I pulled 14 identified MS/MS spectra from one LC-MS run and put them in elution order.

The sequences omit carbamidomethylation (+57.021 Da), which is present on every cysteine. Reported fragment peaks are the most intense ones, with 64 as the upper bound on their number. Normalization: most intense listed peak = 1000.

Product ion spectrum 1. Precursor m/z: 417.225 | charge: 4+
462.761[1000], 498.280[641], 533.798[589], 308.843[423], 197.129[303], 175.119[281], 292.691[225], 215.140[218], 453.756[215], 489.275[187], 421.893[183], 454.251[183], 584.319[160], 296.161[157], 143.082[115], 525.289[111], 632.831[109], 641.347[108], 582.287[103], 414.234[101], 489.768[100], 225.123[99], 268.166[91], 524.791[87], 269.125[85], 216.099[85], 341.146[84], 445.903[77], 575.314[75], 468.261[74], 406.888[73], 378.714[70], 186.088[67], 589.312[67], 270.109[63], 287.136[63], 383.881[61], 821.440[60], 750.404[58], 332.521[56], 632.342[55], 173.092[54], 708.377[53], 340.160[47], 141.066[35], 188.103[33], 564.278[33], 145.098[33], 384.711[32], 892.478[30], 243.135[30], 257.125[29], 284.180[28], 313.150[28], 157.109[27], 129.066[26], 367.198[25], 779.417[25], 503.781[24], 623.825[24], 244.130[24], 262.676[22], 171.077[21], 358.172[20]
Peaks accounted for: {"y1": 175.12, "y4++": 292.69, "y6++": 378.71, "y7++": 414.23, "y8++": 462.76, "y8+++": 308.84, "y9++": 498.28, "y9+++": 332.52, "y10++": 533.80, "y11++": 584.32, "y12++": 641.35, "b2": 243.14, "y1-H2O": 157.11, "y4-NH3++": 284.18, "y8-H2O++": 453.76, "y8-NH3++": 454.25, "y9-H2O++": 489.28, "y9-NH3++": 489.77, "y10-H2O++": 524.79, "y10-NH3++": 525.29, "y11-H2O++": 575.31, "y12-H2O++": 632.34, "y12-NH3++": 632.83, "b2-H2O": 225.12, "b3-H2O": 296.16, "b4-H2O": 367.20, "b6-H2O": 582.29, "a2": 215.14, "int AG": 129.07, "int AA": 143.08, "int TA-CO": 145.10, "int TA": 173.09, "int AN": 186.09, "int NT-CO": 188.10, "int NT": 216.10, "int TAA": 244.13, "int AAN": 257.13, "int ANT-H2O": 269.13, "int ANT": 287.14, "int PAGD": 341.15, "int AANT": 358.17}
Best hit: ELAANTAAPAGDRPRR
Estimated confidence: 0.99
Close rivals: -
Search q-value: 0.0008
Measured neutral mass: 1664.871 Da

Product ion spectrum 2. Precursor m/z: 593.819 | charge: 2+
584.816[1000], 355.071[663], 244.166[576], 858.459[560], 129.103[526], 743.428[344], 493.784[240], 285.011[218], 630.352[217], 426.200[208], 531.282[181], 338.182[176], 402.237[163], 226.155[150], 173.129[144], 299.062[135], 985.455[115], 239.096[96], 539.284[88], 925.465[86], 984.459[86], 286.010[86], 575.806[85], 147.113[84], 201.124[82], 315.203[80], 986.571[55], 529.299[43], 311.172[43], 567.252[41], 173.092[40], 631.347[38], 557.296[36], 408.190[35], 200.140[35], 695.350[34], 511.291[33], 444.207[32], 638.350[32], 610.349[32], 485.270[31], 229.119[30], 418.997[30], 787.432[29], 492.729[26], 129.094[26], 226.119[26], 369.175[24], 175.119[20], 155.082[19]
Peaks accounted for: {"y1": 147.11, "y2": 244.17, "y3": 315.20, "y4": 402.24, "y5": 531.28, "y6": 630.35, "y7": 743.43, "y8": 858.46, "y9": 986.57, "y9++": 493.78, "y10++": 529.30, "b4": 444.21, "b5": 557.30, "y1-H2O": 129.10, "y2-H2O": 226.16, "y9-NH3++": 485.27, "b3-H2O": 311.17, "b4-H2O": 426.20, "b5-H2O": 539.28, "b6-H2O": 638.35, "b9-H2O": 925.47, "a2": 173.09, "parent-H2O++": 584.82, "int AK": 200.14, "int DL-CO": 201.12, "int DL": 229.12}
Best hit: EAKDLVESAPK
Estimated confidence: 0.99
Close rivals: -
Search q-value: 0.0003
Measured neutral mass: 1185.623 Da

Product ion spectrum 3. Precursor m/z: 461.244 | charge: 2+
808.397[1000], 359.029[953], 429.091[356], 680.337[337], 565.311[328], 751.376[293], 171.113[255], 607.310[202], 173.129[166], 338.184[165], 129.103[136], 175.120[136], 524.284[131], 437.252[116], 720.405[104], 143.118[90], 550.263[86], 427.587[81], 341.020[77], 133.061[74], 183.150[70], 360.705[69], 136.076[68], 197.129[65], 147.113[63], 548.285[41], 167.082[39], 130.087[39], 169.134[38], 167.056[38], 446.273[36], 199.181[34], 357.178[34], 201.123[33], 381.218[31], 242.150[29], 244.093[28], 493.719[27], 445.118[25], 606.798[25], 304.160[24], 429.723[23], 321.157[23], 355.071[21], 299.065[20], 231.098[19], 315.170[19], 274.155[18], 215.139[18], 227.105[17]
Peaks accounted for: {"y1": 175.12, "y2": 338.18, "y3": 437.25, "y4": 565.31, "y5": 680.34, "y6": 751.38, "y7": 808.40, "b2": 171.11, "b3": 242.15, "b4": 357.18, "y2-NH3": 321.16, "y4-NH3": 548.29, "a2": 143.12, "int DQ": 244.09, "immonium Y": 136.08}
Best hit: LGADQVYR
Estimated confidence: 0.99
Close rivals: -
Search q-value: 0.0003
Measured neutral mass: 920.473 Da

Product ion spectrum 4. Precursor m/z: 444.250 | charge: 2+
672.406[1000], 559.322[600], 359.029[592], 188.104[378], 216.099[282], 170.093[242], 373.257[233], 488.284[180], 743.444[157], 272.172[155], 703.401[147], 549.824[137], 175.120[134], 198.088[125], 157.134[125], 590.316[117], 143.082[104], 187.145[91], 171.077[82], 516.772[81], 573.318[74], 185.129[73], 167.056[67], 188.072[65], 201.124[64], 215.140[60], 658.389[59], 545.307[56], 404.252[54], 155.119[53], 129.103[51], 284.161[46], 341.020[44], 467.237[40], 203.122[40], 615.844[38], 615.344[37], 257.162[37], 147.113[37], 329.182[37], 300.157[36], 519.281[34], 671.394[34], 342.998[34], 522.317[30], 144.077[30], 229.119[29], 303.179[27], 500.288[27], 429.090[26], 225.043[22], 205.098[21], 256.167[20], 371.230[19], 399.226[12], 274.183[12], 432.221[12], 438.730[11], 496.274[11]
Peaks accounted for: {"y1": 175.12, "y4": 488.28, "y5": 559.32, "y6": 672.41, "y7": 743.44, "b3": 216.10, "b4": 329.18, "b3-H2O": 198.09, "a3": 188.10, "int AA": 143.08, "int AI-CO": 157.13, "int AI": 185.13, "int AIA": 256.17}
Best hit: SGAIAALER
Estimated confidence: 0.99
Close rivals: -
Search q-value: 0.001
Measured neutral mass: 886.485 Da

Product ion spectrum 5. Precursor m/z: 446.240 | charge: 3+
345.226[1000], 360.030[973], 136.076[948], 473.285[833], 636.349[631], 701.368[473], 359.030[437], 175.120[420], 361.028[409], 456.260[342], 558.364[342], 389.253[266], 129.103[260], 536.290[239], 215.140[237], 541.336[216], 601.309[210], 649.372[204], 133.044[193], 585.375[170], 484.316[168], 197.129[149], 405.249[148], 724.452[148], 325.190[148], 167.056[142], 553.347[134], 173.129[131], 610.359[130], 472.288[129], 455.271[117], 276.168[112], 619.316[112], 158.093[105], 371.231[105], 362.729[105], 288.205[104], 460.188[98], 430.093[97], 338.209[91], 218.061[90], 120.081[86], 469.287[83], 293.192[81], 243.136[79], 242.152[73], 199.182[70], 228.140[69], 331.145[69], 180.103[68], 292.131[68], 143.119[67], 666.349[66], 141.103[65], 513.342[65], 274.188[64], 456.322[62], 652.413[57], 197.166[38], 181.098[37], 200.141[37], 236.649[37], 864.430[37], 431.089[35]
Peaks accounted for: {"y1": 175.12, "y2": 288.21, "y3": 345.23, "y4": 473.29, "y5": 636.35, "b3": 371.23, "b4": 484.32, "b5": 541.34, "b6": 701.37, "b7": 864.43, "y1-NH3": 158.09, "y4-H2O": 455.27, "y4-NH3": 456.26, "a4": 456.32, "a5": 513.34, "int IE-CO": 215.14, "int GC": 218.06, "int IE": 243.14, "int YQ": 292.13, "int IGC": 331.15, "int EIGC": 460.19, "immonium C(cam)": 133.04, "immonium Y": 136.08}
Best hit: KIEIGCYQGLR
Estimated confidence: 0.99
Close rivals: -
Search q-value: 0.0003
Measured neutral mass: 1335.698 Da

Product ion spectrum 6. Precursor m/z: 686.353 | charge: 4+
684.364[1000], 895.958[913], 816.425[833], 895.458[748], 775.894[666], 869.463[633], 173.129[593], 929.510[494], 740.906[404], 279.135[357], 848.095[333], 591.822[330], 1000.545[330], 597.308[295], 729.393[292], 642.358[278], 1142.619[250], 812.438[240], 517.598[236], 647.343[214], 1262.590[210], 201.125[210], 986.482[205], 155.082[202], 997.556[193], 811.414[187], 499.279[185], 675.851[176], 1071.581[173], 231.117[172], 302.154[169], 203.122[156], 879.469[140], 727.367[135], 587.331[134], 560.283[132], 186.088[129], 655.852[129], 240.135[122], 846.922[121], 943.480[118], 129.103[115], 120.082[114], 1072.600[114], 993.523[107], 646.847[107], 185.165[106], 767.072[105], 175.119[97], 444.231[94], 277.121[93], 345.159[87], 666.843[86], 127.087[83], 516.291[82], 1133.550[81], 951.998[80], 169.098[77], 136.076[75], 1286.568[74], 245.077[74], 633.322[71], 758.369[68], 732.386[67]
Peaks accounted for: {"y1": 175.12, "y4": 516.29, "y5": 587.33, "y7": 812.44, "y8": 869.46, "y9": 997.56, "y9++": 499.28, "y11++": 591.82, "y12++": 655.85, "y13++": 684.36, "y14++": 740.91, "y17++": 943.48, "y23+++": 848.10, "b2": 201.13, "b7": 758.37, "b9": 986.48, "b10": 1133.55, "b11": 1262.59, "y12-NH3++": 647.34, "y13-NH3++": 675.85, "y14-NH3++": 732.39, "a2": 173.13, "immonium F": 120.08}
Best hit: SLDEGQKVEFEIGQGQKGPQAQNVR
Estimated confidence: 0.99
Close rivals: -
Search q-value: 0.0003
Measured neutral mass: 2741.383 Da
Looks chimeric with: VMAAALSSPVEAAR, charge 2, m/z 686.86; its peaks: b2 231.12, b3 302.15, b5 444.23, y6 642.36, y7 729.39, y8 816.43, y9 929.51, y10 1000.55, y11 1071.58, y12 1142.62

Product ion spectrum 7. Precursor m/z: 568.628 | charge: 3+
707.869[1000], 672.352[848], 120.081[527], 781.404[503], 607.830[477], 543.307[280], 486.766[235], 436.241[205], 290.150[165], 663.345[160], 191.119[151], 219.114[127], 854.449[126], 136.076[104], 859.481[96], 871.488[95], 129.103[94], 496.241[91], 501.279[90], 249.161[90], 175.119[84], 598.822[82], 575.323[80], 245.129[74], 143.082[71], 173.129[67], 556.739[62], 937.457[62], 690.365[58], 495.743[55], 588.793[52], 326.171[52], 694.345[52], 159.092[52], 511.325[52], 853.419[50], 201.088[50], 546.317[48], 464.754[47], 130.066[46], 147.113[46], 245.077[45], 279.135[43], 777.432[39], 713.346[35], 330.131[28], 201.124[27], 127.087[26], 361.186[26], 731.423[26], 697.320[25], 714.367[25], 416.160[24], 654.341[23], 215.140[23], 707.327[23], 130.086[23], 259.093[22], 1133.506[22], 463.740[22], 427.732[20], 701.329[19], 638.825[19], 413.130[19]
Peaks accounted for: {"y1": 175.12, "y5": 546.32, "y8++": 436.24, "y9++": 486.77, "y10++": 543.31, "y11++": 607.83, "y12++": 672.35, "y13++": 707.87, "y14++": 781.40, "b2": 143.08, "b3": 290.15, "b4": 361.19, "y8-NH3": 854.45, "y8-NH3++": 427.73, "y11-H2O++": 598.82, "y12-H2O++": 663.35, "int AF-CO": 191.12, "int AE": 201.09, "int IT": 215.14, "int AF": 219.11, "int EE": 259.09, "int PVE": 326.17, "int AEE": 330.13, "immonium F": 120.08}
Best hit: AAFAEEITPVETGGRR
Estimated confidence: 0.99
Close rivals: -
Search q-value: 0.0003
Measured neutral mass: 1702.862 Da

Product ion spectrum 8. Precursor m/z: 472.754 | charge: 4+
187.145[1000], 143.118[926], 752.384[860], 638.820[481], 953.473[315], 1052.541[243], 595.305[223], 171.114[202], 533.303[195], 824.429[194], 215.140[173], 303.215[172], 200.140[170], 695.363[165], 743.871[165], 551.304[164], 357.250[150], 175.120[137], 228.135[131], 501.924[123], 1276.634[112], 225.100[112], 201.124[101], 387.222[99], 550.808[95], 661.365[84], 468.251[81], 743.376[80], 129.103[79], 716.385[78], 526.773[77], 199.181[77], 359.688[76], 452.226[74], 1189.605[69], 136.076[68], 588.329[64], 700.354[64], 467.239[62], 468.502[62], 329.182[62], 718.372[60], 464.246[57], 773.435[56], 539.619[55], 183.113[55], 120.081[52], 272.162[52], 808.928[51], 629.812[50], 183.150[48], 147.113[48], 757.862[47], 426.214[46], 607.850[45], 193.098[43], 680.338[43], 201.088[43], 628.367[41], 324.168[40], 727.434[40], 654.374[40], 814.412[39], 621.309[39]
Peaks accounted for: {"y1": 175.12, "y2": 303.22, "y4": 533.30, "y5": 661.37, "y6": 824.43, "y7": 953.47, "y8": 1052.54, "y8++": 526.77, "y9": 1189.61, "y9++": 595.31, "y10": 1276.63, "y10++": 638.82, "y10+++": 426.21, "y11++": 695.36, "y12++": 752.38, "y12+++": 501.92, "y13++": 808.93, "y13+++": 539.62, "b2": 171.11, "b3": 272.16, "y10-H2O++": 629.81, "y12-H2O++": 743.38, "y12-NH3++": 743.87, "a2": 143.12, "parent-H2O++++": 468.25, "parent-NH3++++": 468.50, "int IS-H2O": 183.11, "int IT-CO": 187.15, "int IN-CO": 200.14, "int IS": 201.12, "int IT": 215.14, "int SH": 225.10, "int IN": 228.14, "int SHV": 324.17, "int TIN": 329.18, "int NISH": 452.23, "immonium Y": 136.08}
Best hit: GITINISHVEYQTEKR
Estimated confidence: 0.99
Close rivals: -
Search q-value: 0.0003
Measured neutral mass: 1886.987 Da

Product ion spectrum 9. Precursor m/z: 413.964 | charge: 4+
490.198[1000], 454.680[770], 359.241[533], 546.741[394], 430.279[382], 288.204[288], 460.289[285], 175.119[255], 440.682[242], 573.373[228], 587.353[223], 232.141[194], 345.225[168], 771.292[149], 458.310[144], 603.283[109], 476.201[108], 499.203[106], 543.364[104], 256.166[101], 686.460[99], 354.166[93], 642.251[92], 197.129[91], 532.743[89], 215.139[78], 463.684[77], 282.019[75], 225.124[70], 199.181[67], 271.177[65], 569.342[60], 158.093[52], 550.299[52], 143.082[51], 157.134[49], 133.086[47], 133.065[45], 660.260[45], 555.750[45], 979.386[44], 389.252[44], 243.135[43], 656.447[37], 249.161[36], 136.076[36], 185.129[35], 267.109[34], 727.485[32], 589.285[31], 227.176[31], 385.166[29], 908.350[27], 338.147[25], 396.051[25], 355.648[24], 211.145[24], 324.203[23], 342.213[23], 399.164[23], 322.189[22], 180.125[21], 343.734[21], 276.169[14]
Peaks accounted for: {"y1": 175.12, "y2": 288.20, "y3": 359.24, "y3++": 180.13, "y4": 430.28, "y5": 543.36, "y6": 656.45, "y7": 727.49, "b6": 660.26, "b8++": 463.68, "b9++": 499.20, "b10++": 555.75, "y1-NH3": 158.09, "y2-NH3": 271.18, "y3-NH3": 342.21, "b6-H2O": 642.25, "b7-H2O": 771.29, "b8-H2O": 908.35, "b8-H2O++": 454.68, "b9-H2O": 979.39, "b9-H2O++": 490.20, "b10-H2O++": 546.74, "b11-H2O++": 603.28, "int AA": 143.08, "int AL-CO": 157.13, "int AL": 185.13, "int LL-CO": 199.18, "int LL": 227.18, "int LAA": 256.17, "int EH": 267.11, "int HAL": 322.19, "int EHA": 338.15}
Best hit: ESDRGDEHALLAALR
Estimated confidence: 0.99
Close rivals: -
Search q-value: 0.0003
Measured neutral mass: 1651.827 Da

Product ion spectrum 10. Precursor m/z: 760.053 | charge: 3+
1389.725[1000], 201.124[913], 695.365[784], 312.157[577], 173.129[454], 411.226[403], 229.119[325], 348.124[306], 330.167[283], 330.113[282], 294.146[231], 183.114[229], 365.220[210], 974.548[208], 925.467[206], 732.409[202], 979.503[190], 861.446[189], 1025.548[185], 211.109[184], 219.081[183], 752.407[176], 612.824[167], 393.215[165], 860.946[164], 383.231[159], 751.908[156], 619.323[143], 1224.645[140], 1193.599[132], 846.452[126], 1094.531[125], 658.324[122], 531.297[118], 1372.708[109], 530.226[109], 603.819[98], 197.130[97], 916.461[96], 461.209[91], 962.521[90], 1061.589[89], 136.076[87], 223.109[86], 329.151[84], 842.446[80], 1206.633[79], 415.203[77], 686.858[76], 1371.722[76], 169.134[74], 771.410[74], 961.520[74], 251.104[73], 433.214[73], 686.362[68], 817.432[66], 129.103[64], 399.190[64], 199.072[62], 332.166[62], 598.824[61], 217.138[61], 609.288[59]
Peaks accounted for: {"y2": 329.15, "y5": 658.32, "y6": 771.41, "y7": 842.45, "y8": 979.50, "y9": 1094.53, "y10": 1193.60, "y12": 1389.73, "y12++": 695.37, "y13++": 751.91, "y14++": 817.43, "y15++": 860.95, "y16++": 925.47, "b2": 229.12, "b3": 330.17, "y12-H2O": 1371.72, "y12-NH3": 1372.71, "y12-H2O++": 686.36, "y12-NH3++": 686.86, "y16-H2O++": 916.46, "b2-H2O": 211.11, "b3-H2O": 312.16, "b4-H2O": 411.23, "a2": 201.12, "int PV-CO": 169.13, "int PV": 197.13, "int SM": 219.08, "int SY-CO": 223.11, "int SY": 251.10, "int ESM-H2O": 330.11, "int SMI": 332.17, "int ESM": 348.12, "int ESMI": 461.21, "int PVVDHA": 619.32, "immonium Y": 136.08, "y13++ M+1": 752.41, "y15++ M+1": 861.45}
Best hit: EVTVESMIPVVDHAINKSYF
Estimated confidence: 0.99
Close rivals: -
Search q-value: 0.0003
Measured neutral mass: 2277.137 Da

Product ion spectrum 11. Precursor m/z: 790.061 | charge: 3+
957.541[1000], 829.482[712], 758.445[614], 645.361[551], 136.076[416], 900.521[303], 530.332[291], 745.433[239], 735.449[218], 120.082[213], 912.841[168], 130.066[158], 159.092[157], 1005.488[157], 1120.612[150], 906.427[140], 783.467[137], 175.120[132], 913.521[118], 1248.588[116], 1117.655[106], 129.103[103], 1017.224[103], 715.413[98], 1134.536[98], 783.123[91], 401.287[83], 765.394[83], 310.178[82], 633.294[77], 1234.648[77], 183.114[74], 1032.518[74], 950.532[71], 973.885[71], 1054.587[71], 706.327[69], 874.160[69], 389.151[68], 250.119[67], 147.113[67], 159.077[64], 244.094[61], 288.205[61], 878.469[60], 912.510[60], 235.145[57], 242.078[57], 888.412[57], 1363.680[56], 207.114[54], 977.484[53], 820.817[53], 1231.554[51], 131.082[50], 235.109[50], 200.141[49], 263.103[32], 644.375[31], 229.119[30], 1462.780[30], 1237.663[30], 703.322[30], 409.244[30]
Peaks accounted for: {"y1": 175.12, "y2": 288.21, "y3": 401.29, "y4": 530.33, "y5": 645.36, "y6": 758.45, "y7": 829.48, "y8": 900.52, "y9": 957.54, "y10": 1120.61, "y11": 1234.65, "y12": 1363.68, "b2": 159.08, "b8": 906.43, "b9": 1005.49, "b10": 1134.54, "b11": 1248.59, "b12++": 706.33, "b8-H2O": 888.41, "b11-NH3": 1231.55, "a2": 131.08, "int SF-CO": 207.11, "int VE": 229.12, "int SF": 235.11, "int EN": 244.09, "int FD": 263.10, "immonium F": 120.08, "immonium Y": 136.08}
Best hit: ASFDDEKLVENYGAALDEILR
Estimated confidence: 0.99
Close rivals: -
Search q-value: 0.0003
Measured neutral mass: 2367.161 Da

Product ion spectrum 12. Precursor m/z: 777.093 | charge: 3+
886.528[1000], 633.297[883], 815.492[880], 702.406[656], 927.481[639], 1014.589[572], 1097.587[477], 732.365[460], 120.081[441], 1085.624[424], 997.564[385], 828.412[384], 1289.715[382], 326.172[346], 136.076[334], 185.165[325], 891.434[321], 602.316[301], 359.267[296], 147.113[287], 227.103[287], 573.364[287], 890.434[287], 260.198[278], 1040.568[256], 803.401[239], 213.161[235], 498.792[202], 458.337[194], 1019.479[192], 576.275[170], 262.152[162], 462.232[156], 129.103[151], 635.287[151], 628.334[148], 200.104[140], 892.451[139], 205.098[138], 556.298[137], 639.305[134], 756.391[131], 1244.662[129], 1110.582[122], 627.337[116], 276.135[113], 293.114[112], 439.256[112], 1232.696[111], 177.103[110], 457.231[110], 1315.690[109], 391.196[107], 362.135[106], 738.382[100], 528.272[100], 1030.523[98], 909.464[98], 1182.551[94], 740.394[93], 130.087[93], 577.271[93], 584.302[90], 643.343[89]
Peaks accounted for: {"y1": 147.11, "y2": 260.20, "y3": 359.27, "y4": 458.34, "y5": 573.36, "y6": 702.41, "y7": 815.49, "y8": 886.53, "y9": 1014.59, "y10": 1085.62, "y11": 1232.70, "y12": 1289.72, "b6": 602.32, "b8": 828.41, "b9": 927.48, "b10": 1040.57, "b11": 1097.59, "b12": 1244.66, "b13": 1315.69, "y1-H2O": 129.10, "y1-NH3": 130.09, "y9-NH3": 997.56, "y9-H2O++": 498.79, "b6-H2O": 584.30, "b9-H2O": 909.46, "int GF-CO": 177.10, "int VI-CO": 185.17, "int AQ": 200.10, "int GF": 205.10, "int VI": 213.16, "int PE": 227.10, "int GFA": 276.14, "int PEV": 326.17, "int PEVI": 439.26, "int LEDV": 457.23, "int PEVIGF": 643.34, "immonium F": 120.08}
Best hit: GKLDSTPEVIGFAQALEDVVIK
Estimated confidence: 0.99
Close rivals: -
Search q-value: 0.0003
Measured neutral mass: 2328.257 Da

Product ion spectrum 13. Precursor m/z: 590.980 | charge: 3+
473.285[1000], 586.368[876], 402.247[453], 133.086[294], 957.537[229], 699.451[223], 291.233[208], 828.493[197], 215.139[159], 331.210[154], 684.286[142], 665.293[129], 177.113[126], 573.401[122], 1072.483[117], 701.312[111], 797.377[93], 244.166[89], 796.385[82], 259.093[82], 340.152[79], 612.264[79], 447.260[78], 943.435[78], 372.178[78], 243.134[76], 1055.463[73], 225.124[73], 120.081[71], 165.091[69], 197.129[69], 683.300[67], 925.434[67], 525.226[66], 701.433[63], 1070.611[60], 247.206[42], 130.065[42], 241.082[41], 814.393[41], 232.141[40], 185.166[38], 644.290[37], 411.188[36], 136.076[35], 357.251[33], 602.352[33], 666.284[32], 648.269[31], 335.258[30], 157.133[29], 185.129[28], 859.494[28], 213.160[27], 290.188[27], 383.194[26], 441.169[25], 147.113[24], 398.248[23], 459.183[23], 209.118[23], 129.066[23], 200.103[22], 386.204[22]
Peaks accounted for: {"y2": 232.14, "y3": 331.21, "y4": 402.25, "y5": 473.29, "y6": 586.37, "y7": 699.45, "y8": 828.49, "y9": 957.54, "y10": 1070.61, "b2": 243.13, "b7": 701.31, "b8": 814.39, "b9": 943.44, "b10": 1072.48, "b2-H2O": 225.12, "b3-H2O": 340.15, "b4-H2O": 411.19, "b5-H2O": 525.23, "b6-H2O": 612.26, "b7-H2O": 683.30, "b7-NH3": 684.29, "b8-H2O": 796.39, "b8-NH3": 797.38, "b9-H2O": 925.43, "b10-NH3": 1055.46, "a2": 215.14, "int AI-CO": 157.13, "int AI": 185.13, "int EE-H2O": 241.08, "int EE": 259.09, "int IEE": 372.18, "int NSAI": 386.20, "int AAVR": 398.25}
Best hit: EIDANSAIEEIIAAVRG
Estimated confidence: 0.99
Close rivals: -
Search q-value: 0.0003
Measured neutral mass: 1769.918 Da

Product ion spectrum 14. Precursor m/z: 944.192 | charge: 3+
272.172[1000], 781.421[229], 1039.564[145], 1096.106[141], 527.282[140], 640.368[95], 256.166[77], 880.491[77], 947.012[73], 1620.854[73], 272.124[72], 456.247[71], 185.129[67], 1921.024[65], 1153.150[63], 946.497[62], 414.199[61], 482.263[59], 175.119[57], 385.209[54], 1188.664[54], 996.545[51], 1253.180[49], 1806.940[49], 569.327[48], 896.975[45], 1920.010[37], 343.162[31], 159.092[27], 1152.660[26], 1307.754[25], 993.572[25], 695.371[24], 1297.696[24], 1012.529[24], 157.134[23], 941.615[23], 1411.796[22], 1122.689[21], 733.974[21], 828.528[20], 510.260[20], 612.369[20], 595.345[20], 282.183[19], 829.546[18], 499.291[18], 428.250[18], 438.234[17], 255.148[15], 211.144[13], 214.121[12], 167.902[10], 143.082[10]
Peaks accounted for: {"y1": 175.12, "y2": 272.17, "y7": 781.42, "y8": 880.49, "y9": 993.57, "y17++": 896.98, "y20++": 1039.56, "y21++": 1096.11, "b2": 185.13, "b3": 256.17, "b5": 456.25, "b6": 527.28, "b7": 640.37, "y2-NH3": 255.15, "b5-H2O": 438.23, "a2": 157.13, "a5": 428.25, "a6": 499.29, "a7": 612.37, "int AA": 143.08, "int PL": 211.14, "int AAA": 214.12, "int AAE": 272.12, "int AAAE": 343.16, "int AEAI": 385.21, "int PSPLD": 510.26}
Best hit: LAAAEAILSVVGDELAADKIVPSPLDPR
Estimated confidence: 0.98
Close rivals: -
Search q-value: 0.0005
Measured neutral mass: 2829.554 Da

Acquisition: Protease for the digest: trypsin. Fragmentation by HCD; spectra measured on Q Exactive.